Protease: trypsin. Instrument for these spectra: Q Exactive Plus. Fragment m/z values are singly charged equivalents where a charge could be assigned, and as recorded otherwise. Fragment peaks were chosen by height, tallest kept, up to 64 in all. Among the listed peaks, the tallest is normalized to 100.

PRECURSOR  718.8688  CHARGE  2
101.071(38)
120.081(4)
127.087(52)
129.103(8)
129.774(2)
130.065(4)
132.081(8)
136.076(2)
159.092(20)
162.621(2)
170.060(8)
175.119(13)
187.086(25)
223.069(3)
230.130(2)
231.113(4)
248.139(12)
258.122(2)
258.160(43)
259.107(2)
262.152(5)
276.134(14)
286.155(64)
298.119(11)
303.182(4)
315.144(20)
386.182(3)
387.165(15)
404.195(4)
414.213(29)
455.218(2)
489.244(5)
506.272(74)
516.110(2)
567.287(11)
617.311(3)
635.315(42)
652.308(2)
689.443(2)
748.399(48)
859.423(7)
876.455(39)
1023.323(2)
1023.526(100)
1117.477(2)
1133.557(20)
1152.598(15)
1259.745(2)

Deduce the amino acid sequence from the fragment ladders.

With m/z 718.8688 and charge 2+, the precursor has a neutral mass of 1435.723 Da.

The y-ion series, read from the C-terminus, with a start of 19.018 (water plus a proton):
y1 175.119: +156.101 = R
y2 262.152: +87.033 = S
y4 506.272: +244.120 = a gap that fits F + P, or L/I + M (order open)
y5 635.315: +129.043 = E
y6 748.399: +113.084 = L/I
y7 876.455: +128.056 = Q
y8 1023.526: +147.071 = F
Final y -> MH+: 413.20 = an open gap

The b series goes from the N-terminus, and its starting value is a proton (1.007):
b2 286.155: +285.148 = a gap that fits E + R, or V + W (order open)
b3 414.213: +128.058 = Q

These singly charged ions give only part of the sequence: (285.148 Da)QFQLE(244.120 Da)SR. Any L could be I.

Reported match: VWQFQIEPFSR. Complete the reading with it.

VW accounts for the 285.148 gap (calc. 285.148).
PF accounts for the 244.120 gap (calc. 244.121).
Calculated mass 1435.725 Da; observed 1435.723 Da.

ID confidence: 99%
Peak labels: 1023.526 y8 | 506.272 y4 | 286.155 b2 | 748.399 y6 | 258.160 a2 | 635.315 y5 | 876.455 y7 | 101.071 imm(Q) | 414.213 b3 | 159.092 imm(W) | 315.144 internal WQ | 276.134 internal QF | 175.119 y1 | 248.139 internal QF-CO | 567.287 y9-H2O++ | 859.423 y7-NH3 | 489.244 y4-NH3 | 262.152 y2 | 404.195 internal QFQ | 120.081 imm(F) | 617.311 y5-H2O